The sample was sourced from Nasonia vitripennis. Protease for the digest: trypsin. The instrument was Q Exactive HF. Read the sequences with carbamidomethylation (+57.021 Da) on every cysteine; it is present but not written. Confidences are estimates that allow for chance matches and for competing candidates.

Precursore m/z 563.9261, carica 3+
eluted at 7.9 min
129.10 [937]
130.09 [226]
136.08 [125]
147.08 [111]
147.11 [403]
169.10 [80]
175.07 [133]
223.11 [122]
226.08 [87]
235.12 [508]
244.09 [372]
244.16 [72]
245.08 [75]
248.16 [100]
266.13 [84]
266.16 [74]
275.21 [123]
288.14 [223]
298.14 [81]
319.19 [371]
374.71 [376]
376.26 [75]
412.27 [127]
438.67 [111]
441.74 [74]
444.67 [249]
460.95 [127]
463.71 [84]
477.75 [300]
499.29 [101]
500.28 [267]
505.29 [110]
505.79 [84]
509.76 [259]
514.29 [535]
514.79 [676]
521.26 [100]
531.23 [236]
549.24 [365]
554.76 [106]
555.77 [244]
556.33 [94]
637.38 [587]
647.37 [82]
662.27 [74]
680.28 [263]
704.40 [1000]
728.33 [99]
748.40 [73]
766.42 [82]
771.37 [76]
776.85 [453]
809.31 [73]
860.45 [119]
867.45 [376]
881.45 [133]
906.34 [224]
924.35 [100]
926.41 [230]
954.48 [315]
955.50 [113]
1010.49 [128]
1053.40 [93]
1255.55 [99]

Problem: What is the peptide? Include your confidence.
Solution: HPAEGGMEDEPQHKK (confidence 99%)

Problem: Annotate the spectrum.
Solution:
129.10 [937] y1-H2O
130.09 [226] y1-NH3
136.08 [125] unassigned
147.08 [111] unassigned
147.11 [403] y1
169.10 [80] unassigned
175.07 [133] unassigned
223.11 [122] unassigned
226.08 [87] internal-EGG-H2O
235.12 [508] b2
244.09 [372] internal-EGG
244.16 [72] unassigned
245.08 [75] unassigned
248.16 [100] unassigned
266.13 [84] unassigned
266.16 [74] unassigned
275.21 [123] y2
288.14 [223] b3-H2O
298.14 [81] internal-PAE
319.19 [371] y5²⁺
374.71 [376] y6-H2O²⁺
376.26 [75] unassigned
412.27 [127] y3
438.67 [111] unassigned
441.74 [74] unassigned
444.67 [249] unassigned
460.95 [127] unassigned
463.71 [84] unassigned
477.75 [300] unassigned
499.29 [101] unassigned
500.28 [267] unassigned
505.29 [110] unassigned
505.79 [84] unassigned
509.76 [259] unassigned
514.29 [535] unassigned
514.79 [676] unassigned
521.26 [100] unassigned
531.23 [236] b6-H2O
549.24 [365] b6
554.76 [106] unassigned
555.77 [244] unassigned
556.33 [94] unassigned
637.38 [587] y5
647.37 [82] unassigned
662.27 [74] b7-H2O
680.28 [263] b7
704.40 [1000] unassigned
728.33 [99] y13²⁺
748.40 [73] y6-H2O
766.42 [82] y6
771.37 [76] unassigned
776.85 [453] y14²⁺
809.31 [73] unassigned
860.45 [119] unassigned
867.45 [376] unassigned
881.45 [133] y7
906.34 [224] b9-H2O
924.35 [100] b9
926.41 [230] unassigned
954.48 [315] unassigned
955.50 [113] unassigned
1010.49 [128] y8
1053.40 [93] b10
1255.55 [99] unassigned